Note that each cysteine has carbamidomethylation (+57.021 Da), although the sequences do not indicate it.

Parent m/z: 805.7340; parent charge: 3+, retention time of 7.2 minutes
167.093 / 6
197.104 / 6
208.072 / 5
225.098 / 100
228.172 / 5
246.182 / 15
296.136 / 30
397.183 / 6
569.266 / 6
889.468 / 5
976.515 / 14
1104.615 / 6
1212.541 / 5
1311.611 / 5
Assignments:
- y2, 246.182
- y8, 889.468
- y9, 976.515
- y10, 1104.615
- b2, 225.098
- b3, 296.136
- b4, 397.183
- b6, 569.266
- b14, 1212.541
- b15, 1311.611
- y2-H2O, 228.172
- a2, 197.104
Peptide candidates:
1) SHATTANAGASGDAVKSPM[Oxidation]QATVVK, probability 90%
Modified residues: oxidation on M19 | Molecular formula: C99H167N31O37S | Bond coverage: 9 of 24 | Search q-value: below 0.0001 | Residues whose order the peaks leave open: S1-H2, T5-A6, N7-A14, P18-V23, V24-K25

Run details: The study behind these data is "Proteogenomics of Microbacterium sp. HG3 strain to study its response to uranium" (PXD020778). Sampled organism(s): Microbacterium sp. Conditions of this sample: strain: HG3. The digest was prepared with trypsin. Acquisition was done on Q Exactive HF.